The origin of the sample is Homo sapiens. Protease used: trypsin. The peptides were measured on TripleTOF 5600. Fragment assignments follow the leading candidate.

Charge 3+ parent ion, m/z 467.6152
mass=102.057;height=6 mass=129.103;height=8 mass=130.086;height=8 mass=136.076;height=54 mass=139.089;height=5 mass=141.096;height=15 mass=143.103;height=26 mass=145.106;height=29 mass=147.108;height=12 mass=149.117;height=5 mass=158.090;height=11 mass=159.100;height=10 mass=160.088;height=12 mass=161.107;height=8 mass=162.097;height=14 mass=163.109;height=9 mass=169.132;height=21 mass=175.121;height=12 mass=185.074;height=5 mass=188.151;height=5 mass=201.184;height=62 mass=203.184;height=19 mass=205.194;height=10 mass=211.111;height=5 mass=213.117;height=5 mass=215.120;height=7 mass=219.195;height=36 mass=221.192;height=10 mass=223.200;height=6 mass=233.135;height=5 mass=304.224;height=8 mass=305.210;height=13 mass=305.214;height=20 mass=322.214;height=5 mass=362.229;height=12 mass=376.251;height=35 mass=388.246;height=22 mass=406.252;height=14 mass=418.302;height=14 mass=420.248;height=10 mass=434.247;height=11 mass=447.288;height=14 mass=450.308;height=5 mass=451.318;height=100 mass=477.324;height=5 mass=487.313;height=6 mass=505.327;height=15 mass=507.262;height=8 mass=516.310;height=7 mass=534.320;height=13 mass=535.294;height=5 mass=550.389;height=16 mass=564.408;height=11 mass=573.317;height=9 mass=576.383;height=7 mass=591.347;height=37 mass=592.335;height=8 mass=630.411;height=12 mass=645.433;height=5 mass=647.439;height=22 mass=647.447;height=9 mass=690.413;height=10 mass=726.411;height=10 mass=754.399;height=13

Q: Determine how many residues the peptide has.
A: The peptide has 8 residues.

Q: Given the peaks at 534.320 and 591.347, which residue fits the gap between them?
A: The gap comes to 57.027. The residue that fits is glycine (G), residue mass 57.021.

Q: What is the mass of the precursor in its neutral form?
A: 1399.824 Da, where the mass equals 3 times (m/z − 1.00728).

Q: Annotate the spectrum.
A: 136.08 is Imm-Y | 305.21 is whole tag | 376.25 is b1 | 447.29 is b2 | 451.32 is y1 | 516.31 is b3-H2O | 534.32 is b3 | 550.39 is y2 | 591.35 is b4 | 630.41 is y3-NH3 | 647.44 is y3 | 726.41 is a5 | 754.40 is b5

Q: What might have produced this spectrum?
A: (itraq8)-AASGYPVK(itraq8)
Estimated confidence: near certain, 99%
Could also be: none found

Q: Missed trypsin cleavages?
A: The peptide contains none.

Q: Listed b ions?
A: b1, b2, b3, b4 and b5.